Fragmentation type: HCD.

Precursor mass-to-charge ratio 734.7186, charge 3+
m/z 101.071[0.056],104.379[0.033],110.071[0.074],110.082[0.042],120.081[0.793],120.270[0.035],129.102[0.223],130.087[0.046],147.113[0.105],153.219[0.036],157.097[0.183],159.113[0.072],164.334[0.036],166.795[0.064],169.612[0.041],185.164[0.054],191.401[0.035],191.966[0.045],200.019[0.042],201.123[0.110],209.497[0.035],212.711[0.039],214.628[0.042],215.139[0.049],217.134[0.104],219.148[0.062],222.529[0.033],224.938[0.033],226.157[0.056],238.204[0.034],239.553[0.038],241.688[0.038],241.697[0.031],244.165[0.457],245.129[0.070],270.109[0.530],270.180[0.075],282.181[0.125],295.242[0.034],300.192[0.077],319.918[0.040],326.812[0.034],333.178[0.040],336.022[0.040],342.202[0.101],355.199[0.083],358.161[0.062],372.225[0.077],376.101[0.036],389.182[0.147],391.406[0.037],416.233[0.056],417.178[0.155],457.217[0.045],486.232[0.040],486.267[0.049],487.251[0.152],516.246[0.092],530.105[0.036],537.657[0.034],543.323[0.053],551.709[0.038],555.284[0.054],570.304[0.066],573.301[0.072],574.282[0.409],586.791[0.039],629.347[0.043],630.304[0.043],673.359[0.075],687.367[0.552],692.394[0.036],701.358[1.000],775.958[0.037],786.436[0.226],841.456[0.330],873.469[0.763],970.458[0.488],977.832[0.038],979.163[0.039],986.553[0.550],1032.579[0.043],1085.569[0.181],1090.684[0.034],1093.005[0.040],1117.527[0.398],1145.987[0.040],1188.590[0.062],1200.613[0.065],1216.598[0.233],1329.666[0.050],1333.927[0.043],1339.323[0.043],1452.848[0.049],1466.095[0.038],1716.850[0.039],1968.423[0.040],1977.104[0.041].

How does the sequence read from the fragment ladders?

Charge 3+ and m/z 734.7186 put the neutral mass of the precursor at 2201.134 Da.

The y series goes from the C-terminus, and its starting value is water plus a proton (19.018):
y1 147.113: +128.095 = K
y2 244.165: +97.052 = P
y3 372.225: +128.060 = Q
y4 487.251: +115.026 = D
y5 574.282: +87.031 = S
y6 687.367: +113.085 = L/I
y7 786.436: +99.069 = V
y8 873.469: +87.033 = S
y9 986.553: +113.084 = L/I
From: last y ion; to: whole peptide (MH+); difference: 1215.59 = residues left unassigned

From the N-terminus, the b series, with one proton (1.007) as its origin:
b? 486.267: +485.260 = residues left unassigned
b? 573.301: +87.034 = S
b? 701.358: +128.057 = Q
b? 970.458: +269.100 = residues left unassigned
b? 1117.527: +147.069 = F
b? 1216.598: +99.071 = V

Partial sequence: [gap 485.260]SQ[gap 269.100]FVLSVLSDQPK. I and L are not distinguished.

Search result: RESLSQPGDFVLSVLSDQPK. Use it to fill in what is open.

485.260 Da is RESL, whose residues add up to 485.260.
269.100 Da is PGD, whose residues add up to 269.101.
The whole peptide comes to 2201.133 Da, against 2201.134 measured.

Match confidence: very high, 99%
Identified fragments:
  101.071 imm. Q
  120.081 imm. F
  129.102 y1-H2O
  130.087 y1-NH3
  147.113 y1
  201.123 internal SL
  226.157 y2-H2O
  244.165 y2
  270.109 internal PGD
  282.181 internal VLS-H2O
  300.192 internal VLS
  355.199 y3-NH3
  372.225 y3
  417.178 internal PGDF
  486.267 b4
  487.251 y4
  516.246 internal PGDFV
  555.284 b5-H2O
  573.301 b5
  574.282 y5
  673.359 a6
  687.367 y6
  701.358 b6
  786.436 y7
  873.469 y8
  970.458 b9
  986.553 y9
  1117.527 b10
  1216.598 b11